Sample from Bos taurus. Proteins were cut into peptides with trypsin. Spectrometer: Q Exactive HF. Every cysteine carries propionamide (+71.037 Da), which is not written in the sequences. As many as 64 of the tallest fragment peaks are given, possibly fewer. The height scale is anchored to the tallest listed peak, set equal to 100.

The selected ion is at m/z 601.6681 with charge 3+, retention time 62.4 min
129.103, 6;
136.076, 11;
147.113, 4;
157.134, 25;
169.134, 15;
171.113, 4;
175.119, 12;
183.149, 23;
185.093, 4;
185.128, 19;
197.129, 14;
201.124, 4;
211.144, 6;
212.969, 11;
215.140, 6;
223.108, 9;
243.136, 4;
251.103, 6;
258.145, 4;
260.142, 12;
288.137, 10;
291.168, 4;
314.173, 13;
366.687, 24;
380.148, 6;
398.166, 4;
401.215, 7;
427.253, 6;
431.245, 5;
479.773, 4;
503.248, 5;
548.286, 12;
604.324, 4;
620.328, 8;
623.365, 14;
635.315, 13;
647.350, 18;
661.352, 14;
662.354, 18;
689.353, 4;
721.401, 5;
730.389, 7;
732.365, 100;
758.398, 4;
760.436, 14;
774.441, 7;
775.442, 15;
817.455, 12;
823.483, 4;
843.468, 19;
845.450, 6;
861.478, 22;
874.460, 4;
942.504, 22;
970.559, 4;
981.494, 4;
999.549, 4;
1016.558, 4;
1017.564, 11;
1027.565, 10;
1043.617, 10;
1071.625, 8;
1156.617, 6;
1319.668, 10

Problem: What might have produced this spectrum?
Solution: YRDLVITPIPSFPER - highly likely

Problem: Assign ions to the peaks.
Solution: 136.076 [immonium Y], 175.119 [y1], 183.149 [internal-PI-CO], 185.093 [internal-PS], 197.129 [internal-IT-H2O], 211.144 [internal-PI], 215.140 [internal-IT], 366.687 [y6²⁺], 401.215 [y3], 431.245 [b7²⁺], 479.773 [b8²⁺], 548.286 [b4], 635.315 [y5], 647.350 [b5], 732.365 [y6], 760.436 [b6], 843.468 [b7-H2O], 845.450 [y7], 861.478 [b7], 942.504 [y8], 1071.625 [b9]